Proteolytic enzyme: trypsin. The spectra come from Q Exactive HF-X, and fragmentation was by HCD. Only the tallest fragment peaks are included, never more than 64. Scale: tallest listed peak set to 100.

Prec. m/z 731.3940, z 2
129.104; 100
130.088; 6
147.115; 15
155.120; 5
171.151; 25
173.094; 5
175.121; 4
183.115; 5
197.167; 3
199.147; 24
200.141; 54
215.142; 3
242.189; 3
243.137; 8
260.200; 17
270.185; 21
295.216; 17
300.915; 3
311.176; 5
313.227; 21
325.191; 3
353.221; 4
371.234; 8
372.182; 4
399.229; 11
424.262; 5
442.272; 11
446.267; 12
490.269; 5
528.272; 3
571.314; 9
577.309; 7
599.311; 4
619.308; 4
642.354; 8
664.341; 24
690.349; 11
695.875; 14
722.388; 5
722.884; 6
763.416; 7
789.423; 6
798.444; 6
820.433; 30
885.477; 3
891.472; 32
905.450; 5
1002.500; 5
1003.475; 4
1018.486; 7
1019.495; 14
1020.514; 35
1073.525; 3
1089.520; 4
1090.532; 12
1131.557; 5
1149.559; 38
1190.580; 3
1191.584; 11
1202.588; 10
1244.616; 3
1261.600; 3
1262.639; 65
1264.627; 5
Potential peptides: {"AKLEEAGVSMGEIK": "99%"}
Mods: none
Elemental formula: C62H108N16O22S
Calculated mass: 1460.7545 Da
Bonds covered: 12 of 13
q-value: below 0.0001
Precursor neutral mass: 1460.773 Da
Residues whose order the peaks leave open: G11-E12
Interpreted peaks: 129.104 = y1-H2O | 1262.639 = y12 | 200.141 = b2 | 1149.559 = y11 | 1020.514 = y10 | 891.472 = y9 | 820.433 = y8 | 664.341 = y6 | 313.227 = b3 | 260.200 = y2 | 295.216 = b3-H2O | 147.115 = y1 | 695.875 = y13^2 | 446.267 = y4 | 442.272 = b4 | 1202.588 = b12 | 571.314 = b5 | 642.354 = b6 | 243.137 = int(LE) | 371.234 = y3-H2O | 577.309 = y5 | 763.416 = y7 | 130.088 = y1-NH3 | 798.444 = b8 | 722.884 = prec-NH3^2 | 183.115 = b2-NH3 | 722.388 = prec-H2O^2 | 424.262 = b4-H2O | 1131.557 = y11-H2O | 1002.500 = y10-H2O | 372.182 = int(LEE) | 215.142 = int(LE-CO) | 528.272 = b11-H2O^2 | 242.189 = y2-H2O | 885.477 = b9
Probably mixed in: VVATANDVAESVER (2+, m/z 730.38): 175.121 = y1 | 199.147 = b2 | 270.185 = b3 | 490.269 = y4 | 619.308 = y5 | 690.349 = y6 | 789.423 = y7 | 1018.486 = y9 | 1190.580 = y11